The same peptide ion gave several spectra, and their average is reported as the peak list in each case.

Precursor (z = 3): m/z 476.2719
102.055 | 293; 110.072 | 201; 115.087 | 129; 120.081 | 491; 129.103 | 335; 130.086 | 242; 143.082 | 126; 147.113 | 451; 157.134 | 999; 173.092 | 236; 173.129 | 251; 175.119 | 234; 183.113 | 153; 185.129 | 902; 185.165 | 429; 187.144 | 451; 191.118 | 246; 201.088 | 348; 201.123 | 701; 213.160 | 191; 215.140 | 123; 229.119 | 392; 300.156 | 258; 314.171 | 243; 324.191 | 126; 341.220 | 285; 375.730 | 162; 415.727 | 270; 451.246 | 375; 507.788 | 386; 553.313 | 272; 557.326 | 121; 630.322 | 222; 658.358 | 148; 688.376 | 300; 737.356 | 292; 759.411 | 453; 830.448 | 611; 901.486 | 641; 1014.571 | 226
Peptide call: LAEVLAAANARAEK (99%)
PTMs: none | Matched intensity: 73% | Residues the ladder does not order: L1-A2, N9-E13
Explained peaks:
- 102.055: Imm-E
- 115.087: int AA-CO
- 129.103: y1-H2O
- 130.086: y1-NH3
- 143.082: int AA
- 147.113: y1
- 157.134: a2
- 173.092: int AE-CO
- 185.129: b2
- 185.165: int VL-CO
- 201.088: int AE
- 201.123: int EV-CO
- 213.160: int VL
- 229.119: int EV
- 300.156: int AEV
- 314.171: b3
- 415.727: y8(2+)
- 451.246: y9(2+)
- 507.788: y10(2+)
- 557.326: y11(2+)
- 688.376: y6
- 759.411: y7
- 830.448: y8
- 901.486: y9
- 1014.571: y10

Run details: Origin (species): Escherichia coli. Fragmentation: HCD.